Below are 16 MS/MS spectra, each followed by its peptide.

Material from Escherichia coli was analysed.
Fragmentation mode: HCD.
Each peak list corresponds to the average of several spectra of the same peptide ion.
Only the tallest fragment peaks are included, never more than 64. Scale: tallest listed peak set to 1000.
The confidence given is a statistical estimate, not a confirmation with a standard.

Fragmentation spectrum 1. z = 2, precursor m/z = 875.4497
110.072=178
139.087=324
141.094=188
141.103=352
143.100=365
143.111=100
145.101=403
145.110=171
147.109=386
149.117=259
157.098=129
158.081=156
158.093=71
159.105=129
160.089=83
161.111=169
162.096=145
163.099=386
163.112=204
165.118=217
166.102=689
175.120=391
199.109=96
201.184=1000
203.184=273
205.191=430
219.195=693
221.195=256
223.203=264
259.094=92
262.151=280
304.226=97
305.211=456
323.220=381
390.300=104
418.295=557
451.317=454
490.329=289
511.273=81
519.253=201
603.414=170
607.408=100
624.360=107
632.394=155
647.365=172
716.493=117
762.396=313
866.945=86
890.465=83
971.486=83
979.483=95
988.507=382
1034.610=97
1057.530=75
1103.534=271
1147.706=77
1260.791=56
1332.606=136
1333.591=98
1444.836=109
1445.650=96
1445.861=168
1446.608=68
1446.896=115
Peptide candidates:
  [iTRAQ8plex]-INDN[Deamidated]QVIEGAESR - confident
Matched intensity: 24%
Peak labels:
158.093 y1-NH3
175.120 y1
262.151 y2
305.211 whole tag
390.300 a1
418.295 b1
519.253 y5
647.365 b3
762.396 b4
866.945 prec-NH3++
988.507 y9
1103.534 y10
1332.606 y12
1333.591 y12 isotope

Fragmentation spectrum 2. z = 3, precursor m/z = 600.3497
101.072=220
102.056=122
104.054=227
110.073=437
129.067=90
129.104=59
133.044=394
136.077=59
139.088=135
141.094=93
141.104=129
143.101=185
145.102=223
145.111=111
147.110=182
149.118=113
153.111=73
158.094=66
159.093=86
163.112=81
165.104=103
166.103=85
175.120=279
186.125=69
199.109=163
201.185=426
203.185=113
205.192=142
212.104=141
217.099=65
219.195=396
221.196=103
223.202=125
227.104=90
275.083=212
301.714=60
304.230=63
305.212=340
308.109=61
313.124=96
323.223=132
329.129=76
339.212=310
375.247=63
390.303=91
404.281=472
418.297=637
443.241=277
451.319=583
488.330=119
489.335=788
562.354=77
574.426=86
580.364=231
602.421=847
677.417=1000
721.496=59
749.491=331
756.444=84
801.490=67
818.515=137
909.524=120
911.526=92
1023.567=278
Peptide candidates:
  [iTRAQ8plex]-IALFC[Carbamidomethyl]NVPEK[iTRAQ8plex] - confident
Matched intensity: 52%
Peak labels:
102.056 imm. E
133.044 imm. C(cam)
199.109 int(PE-CO)
227.104 int(PE)
275.083 int(C[Carbamidomethyl]N)
305.212 whole tag
308.109 int(FC[Carbamidomethyl])
339.212 y3++
390.303 a1
418.297 b1
451.319 y1
489.335 b2
562.354 y2-H2O
574.426 a3
580.364 y2
602.421 b3
677.417 y3
721.496 a4
749.491 b4
909.524 b5
1023.567 b6

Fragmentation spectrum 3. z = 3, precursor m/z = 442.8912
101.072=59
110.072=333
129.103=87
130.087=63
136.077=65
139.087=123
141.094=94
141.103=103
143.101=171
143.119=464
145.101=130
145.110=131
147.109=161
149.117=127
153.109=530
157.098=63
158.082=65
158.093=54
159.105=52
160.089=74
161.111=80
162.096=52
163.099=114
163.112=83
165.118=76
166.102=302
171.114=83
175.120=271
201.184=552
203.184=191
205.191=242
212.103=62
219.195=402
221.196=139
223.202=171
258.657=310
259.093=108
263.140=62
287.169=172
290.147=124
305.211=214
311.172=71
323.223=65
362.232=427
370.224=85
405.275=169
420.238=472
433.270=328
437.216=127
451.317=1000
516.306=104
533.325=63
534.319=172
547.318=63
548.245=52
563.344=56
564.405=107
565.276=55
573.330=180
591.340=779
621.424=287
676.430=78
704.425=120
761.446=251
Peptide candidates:
  [iTRAQ8plex]-DLNDQFDR - probable
Matched intensity: 13%
Peak labels:
101.072 imm. Q
158.093 y1-NH3
175.120 y1
290.147 y2
305.211 whole tag
420.238 b1
437.216 y3
533.325 b2
548.245 y4-NH3
565.276 y4

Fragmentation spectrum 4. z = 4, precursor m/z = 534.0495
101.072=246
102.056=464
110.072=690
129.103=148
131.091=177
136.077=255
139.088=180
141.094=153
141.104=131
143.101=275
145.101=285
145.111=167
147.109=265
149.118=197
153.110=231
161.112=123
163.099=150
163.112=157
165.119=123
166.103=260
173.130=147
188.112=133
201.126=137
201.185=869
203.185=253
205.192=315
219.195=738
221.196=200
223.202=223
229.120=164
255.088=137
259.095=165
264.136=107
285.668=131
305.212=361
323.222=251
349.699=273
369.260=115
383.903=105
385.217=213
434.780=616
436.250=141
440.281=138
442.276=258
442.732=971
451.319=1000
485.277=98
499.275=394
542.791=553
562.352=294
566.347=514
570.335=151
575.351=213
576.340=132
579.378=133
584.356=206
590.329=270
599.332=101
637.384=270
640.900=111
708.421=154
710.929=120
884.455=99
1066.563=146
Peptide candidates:
  [iTRAQ8plex]-HQQADLSLVEAADK[iTRAQ8plex] - confident
Matched intensity: 43%
Peak labels:
101.072 imm. Q
102.056 imm. E
110.072 imm. H
285.668 b2++
305.212 whole tag
349.699 b3++
385.217 b4++
442.276 b1
442.732 b5++
451.319 y1
499.275 b6++
542.791 b7++
566.347 y2
570.335 b2
590.329 b8-H2O++
599.332 b8++
637.384 y3
708.421 y4
884.455 b5
1066.563 b7-H2O

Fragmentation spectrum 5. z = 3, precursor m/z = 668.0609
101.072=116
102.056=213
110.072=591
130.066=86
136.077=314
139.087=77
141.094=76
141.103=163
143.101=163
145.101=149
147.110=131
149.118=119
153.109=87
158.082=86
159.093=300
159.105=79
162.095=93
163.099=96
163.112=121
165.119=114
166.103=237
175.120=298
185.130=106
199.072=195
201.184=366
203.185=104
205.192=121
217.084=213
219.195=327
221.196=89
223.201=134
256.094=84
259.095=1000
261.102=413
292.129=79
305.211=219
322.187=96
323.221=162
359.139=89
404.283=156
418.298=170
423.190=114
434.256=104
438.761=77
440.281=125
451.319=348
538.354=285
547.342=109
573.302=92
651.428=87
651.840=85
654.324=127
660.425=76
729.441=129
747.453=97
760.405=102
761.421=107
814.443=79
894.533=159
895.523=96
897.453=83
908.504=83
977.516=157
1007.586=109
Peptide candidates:
  [iTRAQ8plex]-IELSFIGTDALSK[iTRAQ8plex] - probable
Matched intensity: 20%
Peak labels:
102.056 imm. E
305.211 whole tag
418.298 b1
451.319 y1
538.354 y2
547.342 b2
651.428 y3
660.425 b3
729.441 b4-H2O
747.453 b4
894.533 b5
895.523 b5 isotope
1007.586 b6

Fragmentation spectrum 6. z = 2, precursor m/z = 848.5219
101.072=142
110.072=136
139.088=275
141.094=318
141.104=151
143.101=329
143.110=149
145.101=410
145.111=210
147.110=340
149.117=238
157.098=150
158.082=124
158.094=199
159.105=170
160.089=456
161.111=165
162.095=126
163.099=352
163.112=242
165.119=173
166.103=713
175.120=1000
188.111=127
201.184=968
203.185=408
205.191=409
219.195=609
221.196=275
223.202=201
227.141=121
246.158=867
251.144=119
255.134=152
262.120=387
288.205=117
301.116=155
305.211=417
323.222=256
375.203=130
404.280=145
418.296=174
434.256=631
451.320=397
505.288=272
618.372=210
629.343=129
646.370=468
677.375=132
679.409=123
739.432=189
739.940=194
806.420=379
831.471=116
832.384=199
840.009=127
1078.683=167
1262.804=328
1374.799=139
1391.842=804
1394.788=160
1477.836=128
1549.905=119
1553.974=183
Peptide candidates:
  [iTRAQ8plex]-EALK[iTRAQ8plex]PFGGIR - confident
Matched intensity: 30%
Peak labels:
158.094 y1-NH3
175.120 y1
262.120 int(FGG)
288.205 y2
305.211 whole tag
375.203 int(FGGI)
434.256 b1
505.288 b2
618.372 b3
629.343 y6-NH3
646.370 y6
840.009 prec-NH3++
1078.683 y7
1262.804 y9
1391.842 b8-NH3

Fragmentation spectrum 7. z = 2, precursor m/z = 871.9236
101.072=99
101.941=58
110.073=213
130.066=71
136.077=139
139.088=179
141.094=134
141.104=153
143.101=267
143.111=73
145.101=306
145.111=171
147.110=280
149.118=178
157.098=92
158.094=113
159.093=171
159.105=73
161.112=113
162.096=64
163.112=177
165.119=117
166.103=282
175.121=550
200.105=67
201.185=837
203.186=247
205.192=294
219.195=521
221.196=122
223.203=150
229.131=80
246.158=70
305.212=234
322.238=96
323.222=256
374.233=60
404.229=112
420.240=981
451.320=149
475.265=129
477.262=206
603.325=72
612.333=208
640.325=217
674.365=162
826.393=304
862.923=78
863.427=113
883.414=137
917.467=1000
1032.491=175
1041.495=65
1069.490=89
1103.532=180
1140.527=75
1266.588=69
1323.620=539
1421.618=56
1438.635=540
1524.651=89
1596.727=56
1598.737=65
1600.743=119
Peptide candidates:
  [iTRAQ8plex]-DGYADGWAQAGTAR - confident
Matched intensity: 49%
Peak labels:
101.072 imm. Q
136.077 imm. Y
158.094 y1-NH3
159.093 imm. W
175.121 y1
200.105 int(AQ)
229.131 y2-NH3
246.158 y2
305.212 whole tag
404.229 y4
420.240 b1
475.265 y5
477.262 b2
603.325 y6
612.333 a3
640.325 b3
674.365 y7
826.393 b5
862.923 prec-H2O++
863.427 prec-NH3++
883.414 b6
917.467 y9
1032.491 y10
1041.495 a7
1069.490 b7
1103.532 y11
1140.527 b8
1266.588 y12
1323.620 y13

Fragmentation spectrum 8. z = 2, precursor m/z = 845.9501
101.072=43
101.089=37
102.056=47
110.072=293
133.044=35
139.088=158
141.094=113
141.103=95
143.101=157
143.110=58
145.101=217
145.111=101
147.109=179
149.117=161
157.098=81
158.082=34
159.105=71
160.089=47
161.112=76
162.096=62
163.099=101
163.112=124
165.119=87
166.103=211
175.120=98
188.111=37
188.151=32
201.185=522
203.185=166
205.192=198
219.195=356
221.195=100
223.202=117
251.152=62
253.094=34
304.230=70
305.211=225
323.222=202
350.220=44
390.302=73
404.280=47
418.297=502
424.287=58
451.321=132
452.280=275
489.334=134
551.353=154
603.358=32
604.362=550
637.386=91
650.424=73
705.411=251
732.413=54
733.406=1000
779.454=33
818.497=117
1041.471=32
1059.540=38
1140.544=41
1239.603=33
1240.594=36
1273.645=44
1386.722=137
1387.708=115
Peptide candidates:
  [iTRAQ8plex]-FVVEC[Carbamidomethyl]DGEK[iTRAQ8plex] - probable
Matched intensity: 14%
Peak labels:
102.056 imm. E
133.044 imm. C(cam)
305.211 whole tag
424.287 a1
451.321 y1
452.280 b1
551.353 b2
637.386 y3
650.424 b3
779.454 b4
1041.471 y6
1140.544 y7
1239.603 y8
1240.594 b8

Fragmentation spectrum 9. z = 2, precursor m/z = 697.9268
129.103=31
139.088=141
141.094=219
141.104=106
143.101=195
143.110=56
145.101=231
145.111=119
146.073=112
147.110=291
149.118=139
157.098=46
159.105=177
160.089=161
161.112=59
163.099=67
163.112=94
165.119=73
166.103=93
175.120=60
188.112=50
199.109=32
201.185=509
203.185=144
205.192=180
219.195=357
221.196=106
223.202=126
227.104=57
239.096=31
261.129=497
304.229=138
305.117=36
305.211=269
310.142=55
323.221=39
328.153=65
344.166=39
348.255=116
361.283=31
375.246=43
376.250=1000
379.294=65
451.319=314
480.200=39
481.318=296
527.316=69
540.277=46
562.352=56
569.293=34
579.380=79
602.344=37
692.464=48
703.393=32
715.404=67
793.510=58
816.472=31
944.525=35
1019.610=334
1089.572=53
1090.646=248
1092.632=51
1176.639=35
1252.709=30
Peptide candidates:
  [iTRAQ8plex]-APETLQK[iTRAQ8plex] - confident
Matched intensity: 30%
Peak labels:
305.211 whole tag
310.142 int(PET-H2O)
328.153 int(PET)
348.255 a1
376.250 b1
451.319 y1
562.352 y2-NH3
569.293 int(PETLQ)
579.380 y2
602.344 b3
692.464 y3
703.393 b4
793.510 y4
816.472 b5
944.525 b6
1019.610 y6

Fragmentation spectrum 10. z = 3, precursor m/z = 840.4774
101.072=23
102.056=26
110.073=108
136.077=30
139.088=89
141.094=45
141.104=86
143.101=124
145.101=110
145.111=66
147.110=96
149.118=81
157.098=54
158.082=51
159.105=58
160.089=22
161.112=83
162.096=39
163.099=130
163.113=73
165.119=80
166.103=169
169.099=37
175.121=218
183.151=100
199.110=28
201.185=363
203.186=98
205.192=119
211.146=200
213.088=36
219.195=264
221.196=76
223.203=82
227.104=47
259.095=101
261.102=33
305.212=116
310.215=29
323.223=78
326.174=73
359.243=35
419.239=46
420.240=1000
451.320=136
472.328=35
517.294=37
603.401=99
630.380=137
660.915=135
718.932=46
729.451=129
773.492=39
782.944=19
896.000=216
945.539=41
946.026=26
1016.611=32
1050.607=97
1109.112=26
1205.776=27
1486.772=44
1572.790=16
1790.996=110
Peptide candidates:
  [iTRAQ8plex]-DPLVPEEN[Deamidated]DK[iTRAQ8plex]TTVIALR - confident
Matched intensity: 42%
Peak labels:
102.056 imm. E
175.121 y1
305.212 whole tag
310.215 int(PLV)
326.174 int(VPE)
359.243 y3
420.240 b1
472.328 y4
517.294 b2
603.401 y8++
630.380 b3
660.915 y9++
729.451 b4
773.492 y7
782.944 y11++
896.000 y13++
945.539 y14++
946.026 y14++ isotope
1050.607 y16++
1790.996 y13

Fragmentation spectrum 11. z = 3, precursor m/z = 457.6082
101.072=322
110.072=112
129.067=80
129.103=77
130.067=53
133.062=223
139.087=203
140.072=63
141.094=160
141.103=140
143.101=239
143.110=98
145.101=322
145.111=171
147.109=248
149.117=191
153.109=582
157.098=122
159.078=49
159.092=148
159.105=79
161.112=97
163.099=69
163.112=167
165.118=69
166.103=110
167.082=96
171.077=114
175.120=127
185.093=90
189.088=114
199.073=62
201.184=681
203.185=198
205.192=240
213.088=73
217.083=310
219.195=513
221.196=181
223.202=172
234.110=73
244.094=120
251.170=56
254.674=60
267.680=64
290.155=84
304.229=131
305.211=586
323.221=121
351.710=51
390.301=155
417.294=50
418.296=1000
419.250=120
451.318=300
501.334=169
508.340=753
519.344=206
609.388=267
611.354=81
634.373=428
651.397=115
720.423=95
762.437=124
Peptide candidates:
  [iTRAQ8plex]-ITDQTGK[iTRAQ8plex] - confident
Matched intensity: 36%
Peak labels:
101.072 imm. Q
254.674 y2++
305.211 whole tag
390.301 a1
418.296 b1
451.318 y1
501.334 b2-H2O
508.340 y2
519.344 b2
609.388 y3
634.373 b3
720.423 y4-NH3
762.437 b4

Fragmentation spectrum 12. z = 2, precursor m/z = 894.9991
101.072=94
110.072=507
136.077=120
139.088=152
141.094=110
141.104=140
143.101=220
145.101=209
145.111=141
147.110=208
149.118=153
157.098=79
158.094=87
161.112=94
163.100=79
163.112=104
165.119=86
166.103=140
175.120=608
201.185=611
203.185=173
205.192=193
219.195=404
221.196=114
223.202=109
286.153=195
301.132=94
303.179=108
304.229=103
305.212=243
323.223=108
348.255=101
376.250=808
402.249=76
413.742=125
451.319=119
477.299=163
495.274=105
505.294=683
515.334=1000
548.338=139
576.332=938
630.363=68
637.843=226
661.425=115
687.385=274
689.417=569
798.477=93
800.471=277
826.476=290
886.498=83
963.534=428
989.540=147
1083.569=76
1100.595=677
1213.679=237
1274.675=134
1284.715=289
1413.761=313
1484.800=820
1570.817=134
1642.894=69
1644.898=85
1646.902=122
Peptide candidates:
  [iTRAQ8plex]-AEAIHYIGDLVQR - confident
Matched intensity: 67%
Peak labels:
101.072 imm. Q
110.072 imm. H
136.077 imm. Y
158.094 y1-NH3
175.120 y1
286.153 y2-NH3
301.132 int(HY)
303.179 y2
305.212 whole tag
348.255 a1
376.250 b1
402.249 y3
477.299 a2
495.274 b6++
505.294 b2
515.334 y4
548.338 a3
576.332 b3
630.363 y5
637.843 b9++
661.425 a4
687.385 y6
689.417 b4
798.477 a5
800.471 y7
826.476 b5
886.498 prec-NH3++
963.534 y8
989.540 b6
1083.569 y9-NH3
1100.595 y9
1213.679 y10
1274.675 b9
1284.715 y11
1413.761 y12

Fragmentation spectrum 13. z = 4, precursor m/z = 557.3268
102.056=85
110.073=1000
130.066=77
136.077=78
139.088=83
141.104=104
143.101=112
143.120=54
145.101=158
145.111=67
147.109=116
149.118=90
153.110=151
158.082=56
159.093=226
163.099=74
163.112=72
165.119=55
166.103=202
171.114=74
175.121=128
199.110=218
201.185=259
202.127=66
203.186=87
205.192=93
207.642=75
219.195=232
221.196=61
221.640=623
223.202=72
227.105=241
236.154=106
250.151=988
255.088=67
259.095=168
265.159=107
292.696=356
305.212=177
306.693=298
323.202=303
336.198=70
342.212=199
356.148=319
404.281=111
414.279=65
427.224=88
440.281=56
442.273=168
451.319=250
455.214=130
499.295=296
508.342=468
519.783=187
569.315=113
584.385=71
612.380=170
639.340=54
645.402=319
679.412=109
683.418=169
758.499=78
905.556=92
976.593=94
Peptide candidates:
  [iTRAQ8plex]-HGLAPEEVLAFIHGK[iTRAQ8plex] - confident
Matched intensity: 65%
Peak labels:
102.056 imm. E
110.073 imm. H
143.120 int(GL-CO)
171.114 int(GL)
199.110 int(PE-CO)
221.640 b1++
227.105 int(PE)
250.151 b2++
259.095 int(EE)
305.212 whole tag
306.693 b3++
323.202 y3++
342.212 b4++
356.148 int(PEE)
414.279 a1
442.273 b1
451.319 y1
455.214 int(PEEV)
499.295 b2
508.342 y2
519.783 b7++
569.315 b8++
584.385 a3
612.380 b3
639.340 int(PEEVLA)
645.402 y3
683.418 b4
905.556 y5
976.593 y6

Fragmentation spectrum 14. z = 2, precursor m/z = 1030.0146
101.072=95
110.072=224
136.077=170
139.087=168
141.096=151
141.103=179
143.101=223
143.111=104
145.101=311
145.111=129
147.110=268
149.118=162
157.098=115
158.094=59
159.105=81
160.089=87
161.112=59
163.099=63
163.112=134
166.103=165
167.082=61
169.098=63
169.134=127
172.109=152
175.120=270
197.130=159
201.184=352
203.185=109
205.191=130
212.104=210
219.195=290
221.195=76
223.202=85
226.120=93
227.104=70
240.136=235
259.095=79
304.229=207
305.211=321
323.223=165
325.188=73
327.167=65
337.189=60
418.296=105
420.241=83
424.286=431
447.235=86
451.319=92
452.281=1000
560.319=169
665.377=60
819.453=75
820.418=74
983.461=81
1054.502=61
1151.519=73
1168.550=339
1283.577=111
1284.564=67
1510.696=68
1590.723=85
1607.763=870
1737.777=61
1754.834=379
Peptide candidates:
  [iTRAQ8plex]-FPNIDNAYMELGTNR - confident
Matched intensity: 40%
Peak labels:
136.077 imm. Y
158.094 y1-NH3
175.120 y1
305.211 whole tag
325.188 int(PNI)
424.286 a1
447.235 y4
452.281 b1
560.319 y5
983.461 y8
1054.502 y9
1151.519 y10-NH3
1168.550 y10
1283.577 y11
1284.564 y11 isotope
1510.696 y13
1590.723 y14-NH3
1607.763 y14

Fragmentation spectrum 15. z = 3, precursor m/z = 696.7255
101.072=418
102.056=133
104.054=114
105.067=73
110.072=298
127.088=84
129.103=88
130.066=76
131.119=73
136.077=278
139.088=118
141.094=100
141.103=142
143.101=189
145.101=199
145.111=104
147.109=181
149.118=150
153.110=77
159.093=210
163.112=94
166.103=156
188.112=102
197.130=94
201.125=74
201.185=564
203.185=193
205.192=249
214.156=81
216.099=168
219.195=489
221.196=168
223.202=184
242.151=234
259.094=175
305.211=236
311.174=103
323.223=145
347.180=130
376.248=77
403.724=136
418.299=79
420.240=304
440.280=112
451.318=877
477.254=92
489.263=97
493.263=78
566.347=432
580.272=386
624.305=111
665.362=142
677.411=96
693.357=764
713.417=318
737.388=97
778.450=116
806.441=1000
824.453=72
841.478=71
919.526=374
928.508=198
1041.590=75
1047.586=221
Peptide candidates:
  [iTRAQ8plex]-DC[Carbamidomethyl]LLIQLSQFDK[iTRAQ8plex] - confident
Matched intensity: 50%
Peak labels:
101.072 imm. Q
201.125 int(LS)
214.156 int(IQ-CO)
216.099 int(SQ)
242.151 int(IQ)
305.211 whole tag
420.240 b1
451.318 y1
566.347 y2
580.272 b2
665.362 a3
693.357 b3
713.417 y3
778.450 a4
806.441 b4
824.453 y4-NH3
841.478 y4
919.526 b5
928.508 y5
1041.590 y6
1047.586 b6

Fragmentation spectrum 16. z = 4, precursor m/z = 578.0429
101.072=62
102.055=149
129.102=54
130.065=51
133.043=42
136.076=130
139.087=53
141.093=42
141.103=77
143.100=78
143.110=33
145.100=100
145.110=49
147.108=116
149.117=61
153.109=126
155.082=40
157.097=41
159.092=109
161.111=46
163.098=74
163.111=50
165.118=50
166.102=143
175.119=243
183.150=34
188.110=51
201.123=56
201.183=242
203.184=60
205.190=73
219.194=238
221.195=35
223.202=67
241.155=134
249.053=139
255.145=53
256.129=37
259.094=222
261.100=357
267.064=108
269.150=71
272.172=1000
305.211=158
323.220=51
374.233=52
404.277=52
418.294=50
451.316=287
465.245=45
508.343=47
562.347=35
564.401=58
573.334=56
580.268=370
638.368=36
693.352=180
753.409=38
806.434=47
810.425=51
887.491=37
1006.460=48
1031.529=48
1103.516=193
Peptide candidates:
  [iTRAQ8plex]-C[Carbamidomethyl]DILEPGTLQGYDRDPR - probable
Matched intensity: 37%
Peak labels:
101.072 imm. Q
102.055 imm. E
133.043 imm. C(cam)
136.076 imm. Y
175.119 y1
255.145 y2-NH3
256.129 int(PGT)
272.172 y2
305.211 whole tag
465.245 b1
580.268 b2
693.352 b3
806.434 b4
1006.460 y8